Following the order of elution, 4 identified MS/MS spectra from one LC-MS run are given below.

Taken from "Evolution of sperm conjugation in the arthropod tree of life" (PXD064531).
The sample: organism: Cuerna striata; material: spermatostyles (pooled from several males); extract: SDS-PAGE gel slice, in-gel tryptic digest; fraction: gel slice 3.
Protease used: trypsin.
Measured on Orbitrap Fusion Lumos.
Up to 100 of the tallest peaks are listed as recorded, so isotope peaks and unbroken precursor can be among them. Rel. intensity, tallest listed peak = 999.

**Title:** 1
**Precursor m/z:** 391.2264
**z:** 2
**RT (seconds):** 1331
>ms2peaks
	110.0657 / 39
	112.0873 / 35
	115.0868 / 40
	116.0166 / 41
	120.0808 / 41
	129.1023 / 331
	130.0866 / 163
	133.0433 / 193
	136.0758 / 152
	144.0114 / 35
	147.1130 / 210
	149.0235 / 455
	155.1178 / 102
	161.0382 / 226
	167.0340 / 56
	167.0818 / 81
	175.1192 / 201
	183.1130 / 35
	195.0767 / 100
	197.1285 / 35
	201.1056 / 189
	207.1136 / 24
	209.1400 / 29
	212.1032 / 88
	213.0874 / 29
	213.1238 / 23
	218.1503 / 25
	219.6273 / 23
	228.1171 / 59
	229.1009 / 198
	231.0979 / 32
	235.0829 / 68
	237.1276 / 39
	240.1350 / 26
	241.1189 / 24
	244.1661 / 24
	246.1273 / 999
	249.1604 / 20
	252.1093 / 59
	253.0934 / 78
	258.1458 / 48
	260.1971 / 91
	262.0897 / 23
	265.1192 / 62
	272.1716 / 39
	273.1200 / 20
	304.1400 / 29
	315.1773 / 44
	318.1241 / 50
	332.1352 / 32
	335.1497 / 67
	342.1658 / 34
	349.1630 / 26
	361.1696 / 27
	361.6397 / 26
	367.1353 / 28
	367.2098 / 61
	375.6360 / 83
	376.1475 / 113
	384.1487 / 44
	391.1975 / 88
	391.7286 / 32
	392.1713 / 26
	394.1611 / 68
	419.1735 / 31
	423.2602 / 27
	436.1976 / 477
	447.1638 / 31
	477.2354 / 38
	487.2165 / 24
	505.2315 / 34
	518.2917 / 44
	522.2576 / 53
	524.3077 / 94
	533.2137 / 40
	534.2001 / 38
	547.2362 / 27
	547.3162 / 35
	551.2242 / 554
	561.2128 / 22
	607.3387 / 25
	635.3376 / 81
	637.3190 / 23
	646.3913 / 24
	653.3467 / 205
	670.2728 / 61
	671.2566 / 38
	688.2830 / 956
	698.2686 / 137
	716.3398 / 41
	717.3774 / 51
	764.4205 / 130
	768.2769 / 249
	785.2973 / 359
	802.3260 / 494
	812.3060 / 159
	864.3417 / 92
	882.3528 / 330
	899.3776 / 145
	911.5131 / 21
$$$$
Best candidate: SGITYLK
Match confidence: strong
Other contenders: -
Formula: C36H60N8O11
Calculated mass: 780.4382 Da
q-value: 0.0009
Peak annotations:
ion	m/z
y1	147.11
y2	260.20
y3	423.26
y4	524.31
b3	258.15
b5	522.26
b6	635.34
y1-H2O	129.10
y1-NH3	130.09
b3-H2O	240.14
immonium Y	136.08

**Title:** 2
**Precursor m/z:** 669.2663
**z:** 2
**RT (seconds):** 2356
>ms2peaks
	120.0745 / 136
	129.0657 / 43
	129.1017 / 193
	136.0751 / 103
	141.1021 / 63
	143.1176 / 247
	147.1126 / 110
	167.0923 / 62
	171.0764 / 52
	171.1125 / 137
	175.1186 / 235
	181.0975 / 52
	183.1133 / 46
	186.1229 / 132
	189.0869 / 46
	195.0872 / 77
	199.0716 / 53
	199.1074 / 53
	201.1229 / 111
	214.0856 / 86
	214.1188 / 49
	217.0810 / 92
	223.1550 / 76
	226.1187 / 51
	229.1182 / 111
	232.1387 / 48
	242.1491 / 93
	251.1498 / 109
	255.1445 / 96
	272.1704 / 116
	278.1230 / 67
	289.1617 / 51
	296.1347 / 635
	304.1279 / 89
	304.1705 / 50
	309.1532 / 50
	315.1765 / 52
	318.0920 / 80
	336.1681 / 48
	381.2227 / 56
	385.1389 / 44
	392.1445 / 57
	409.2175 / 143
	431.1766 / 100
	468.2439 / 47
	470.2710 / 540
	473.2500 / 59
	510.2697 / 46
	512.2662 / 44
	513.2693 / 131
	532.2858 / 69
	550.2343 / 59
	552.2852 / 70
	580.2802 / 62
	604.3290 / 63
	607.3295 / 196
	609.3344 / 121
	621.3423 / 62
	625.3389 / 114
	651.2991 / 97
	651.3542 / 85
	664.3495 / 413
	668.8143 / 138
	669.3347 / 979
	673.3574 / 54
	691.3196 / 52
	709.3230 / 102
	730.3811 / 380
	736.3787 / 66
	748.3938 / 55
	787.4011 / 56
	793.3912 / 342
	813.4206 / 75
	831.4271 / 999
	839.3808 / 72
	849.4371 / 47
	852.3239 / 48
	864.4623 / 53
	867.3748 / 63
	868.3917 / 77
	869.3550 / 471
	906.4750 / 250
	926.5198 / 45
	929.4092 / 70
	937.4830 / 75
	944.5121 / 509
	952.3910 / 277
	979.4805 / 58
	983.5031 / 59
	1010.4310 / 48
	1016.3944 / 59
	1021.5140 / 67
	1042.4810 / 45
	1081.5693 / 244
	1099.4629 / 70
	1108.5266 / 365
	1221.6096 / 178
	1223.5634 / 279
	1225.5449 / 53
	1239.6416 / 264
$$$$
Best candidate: SSFM(ox)C(cam)EQYNR
Match confidence: strong
Other contenders: -
Formula: C54H80N16O20S2
Calculated mass: 1336.5176 Da
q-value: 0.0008
Peak annotations:
ion	m/z
y1	175.12
y2	289.16
y4	580.28
y5	709.32
y6	869.36
y7	1016.39
y5-H2O	691.32
y6-NH3	852.32
y7-CH4SO	952.39
y8-CH4SO	1099.46
b3-H2O	304.13
immonium Y	136.08
Looks chimeric with: IDSDLEGHPTPR/2 at m/z 668.83, with b2 229.12, y2 272.17, b4 431.18, y4 470.27, y5 607.33, y6 664.35, y7 793.39, y8 906.48, y11 1223.56

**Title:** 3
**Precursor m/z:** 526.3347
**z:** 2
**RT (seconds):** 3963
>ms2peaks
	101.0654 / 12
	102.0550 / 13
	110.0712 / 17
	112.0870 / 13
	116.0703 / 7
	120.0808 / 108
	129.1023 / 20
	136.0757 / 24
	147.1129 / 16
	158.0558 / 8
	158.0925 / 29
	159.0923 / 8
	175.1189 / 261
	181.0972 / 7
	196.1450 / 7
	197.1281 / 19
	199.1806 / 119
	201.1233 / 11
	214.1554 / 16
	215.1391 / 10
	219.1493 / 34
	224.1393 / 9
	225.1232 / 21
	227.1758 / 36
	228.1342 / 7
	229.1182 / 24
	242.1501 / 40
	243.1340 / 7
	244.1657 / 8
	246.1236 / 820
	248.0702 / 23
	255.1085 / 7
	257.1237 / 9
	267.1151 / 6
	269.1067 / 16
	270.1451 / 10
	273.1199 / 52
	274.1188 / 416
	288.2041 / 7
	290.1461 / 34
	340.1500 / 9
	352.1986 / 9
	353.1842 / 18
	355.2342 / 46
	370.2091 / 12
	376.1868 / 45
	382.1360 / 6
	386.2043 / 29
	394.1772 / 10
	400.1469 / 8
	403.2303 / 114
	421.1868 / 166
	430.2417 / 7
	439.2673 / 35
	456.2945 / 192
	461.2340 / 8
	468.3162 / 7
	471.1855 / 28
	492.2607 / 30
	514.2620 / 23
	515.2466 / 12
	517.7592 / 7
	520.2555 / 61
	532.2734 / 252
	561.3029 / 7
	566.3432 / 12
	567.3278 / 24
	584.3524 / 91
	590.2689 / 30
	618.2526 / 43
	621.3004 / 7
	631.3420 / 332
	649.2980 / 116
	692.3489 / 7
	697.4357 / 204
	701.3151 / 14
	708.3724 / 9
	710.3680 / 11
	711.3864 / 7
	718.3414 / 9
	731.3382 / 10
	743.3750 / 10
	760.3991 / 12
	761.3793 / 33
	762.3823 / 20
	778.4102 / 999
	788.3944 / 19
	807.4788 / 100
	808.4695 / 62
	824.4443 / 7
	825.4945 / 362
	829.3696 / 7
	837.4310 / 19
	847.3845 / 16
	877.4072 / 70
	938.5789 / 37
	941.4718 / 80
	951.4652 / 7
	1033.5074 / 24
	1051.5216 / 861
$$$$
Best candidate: IIQLQPALR
Match confidence: very strong
Other contenders: -
Formula: C48H86N14O12
Calculated mass: 1050.6550 Da
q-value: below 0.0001
Peak annotations:
ion	m/z
y1	175.12
y2	288.20
y4	456.29
y5	584.35
y6	697.44
y7	825.49
y8	938.58
b2	227.18
b3	355.23
b4	468.32
y1-NH3	158.09
y4-NH3	439.27
y5-NH3	567.33
y7-NH3	808.47
a2	199.18
QLQ internal	370.21
immonium R-NH3	112.09
Looks chimeric with: HMMAFIEQEANEK/3 at m/z 526.58, with y1 147.11, b2 269.11, b3 400.15, y4 461.23, b4 471.19, b5 618.25, y6 718.34, b6 731.34, y7 847.38

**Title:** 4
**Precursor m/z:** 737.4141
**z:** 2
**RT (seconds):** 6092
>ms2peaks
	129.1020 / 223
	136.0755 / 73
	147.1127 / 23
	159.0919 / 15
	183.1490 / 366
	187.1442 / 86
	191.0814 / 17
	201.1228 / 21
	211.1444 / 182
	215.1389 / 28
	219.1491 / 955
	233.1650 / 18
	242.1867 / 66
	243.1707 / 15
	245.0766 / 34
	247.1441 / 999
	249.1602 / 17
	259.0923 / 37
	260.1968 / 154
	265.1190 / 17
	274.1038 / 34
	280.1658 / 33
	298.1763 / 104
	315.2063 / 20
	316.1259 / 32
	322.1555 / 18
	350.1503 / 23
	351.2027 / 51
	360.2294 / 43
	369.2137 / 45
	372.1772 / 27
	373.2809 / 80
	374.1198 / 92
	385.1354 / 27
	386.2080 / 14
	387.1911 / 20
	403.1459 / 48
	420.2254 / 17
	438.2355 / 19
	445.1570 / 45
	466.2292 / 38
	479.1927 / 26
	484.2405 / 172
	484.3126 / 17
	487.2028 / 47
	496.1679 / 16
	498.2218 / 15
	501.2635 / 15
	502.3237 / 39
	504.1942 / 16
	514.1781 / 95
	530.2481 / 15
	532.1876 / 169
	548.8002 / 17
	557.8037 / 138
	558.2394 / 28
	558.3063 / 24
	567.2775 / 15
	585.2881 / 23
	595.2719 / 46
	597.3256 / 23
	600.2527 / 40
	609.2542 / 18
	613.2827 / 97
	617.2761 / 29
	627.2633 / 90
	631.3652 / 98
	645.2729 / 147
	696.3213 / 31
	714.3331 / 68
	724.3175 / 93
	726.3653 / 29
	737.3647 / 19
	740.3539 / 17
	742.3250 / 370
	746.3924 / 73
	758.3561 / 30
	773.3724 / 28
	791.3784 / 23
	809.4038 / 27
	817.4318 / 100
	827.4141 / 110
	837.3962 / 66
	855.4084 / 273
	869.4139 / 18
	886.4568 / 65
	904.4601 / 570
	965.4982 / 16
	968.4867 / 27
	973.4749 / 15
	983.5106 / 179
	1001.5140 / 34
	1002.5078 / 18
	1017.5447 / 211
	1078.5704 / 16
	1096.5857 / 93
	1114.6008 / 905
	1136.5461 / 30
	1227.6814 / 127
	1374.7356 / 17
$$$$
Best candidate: VFLPISADEELKL
Match confidence: very strong
Other contenders: -
Formula: C69H112N14O21
Calculated mass: 1472.8126 Da
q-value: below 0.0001
Peak annotations:
ion	m/z
y2	260.20
y3	373.28
y4	502.32
y5	631.37
y6	746.39
y7	817.43
y8	904.46
y9	1017.54
y10	1114.60
y10++	557.80
y11	1227.68
b2	247.14
b3	360.23
y2-H2O	242.19
y2-NH3	243.17
y4-H2O	484.31
y8-H2O	886.46
y10-H2O	1096.59
y10-H2O++	548.80
a2	219.15
LP-CO internal	183.15
IS internal	201.12
LP internal	211.14
DE internal	245.08
EE internal	259.09
SAD internal	274.10
PIS-H2O internal	280.17
PIS internal	298.18
PISA internal	369.21
EEL internal	372.18
DEE internal	374.12
SADE internal	403.15
ADEE internal	445.16
PISAD internal	484.24
DEEL internal	487.20
PISADE internal	613.28
y10++ 13C	558.31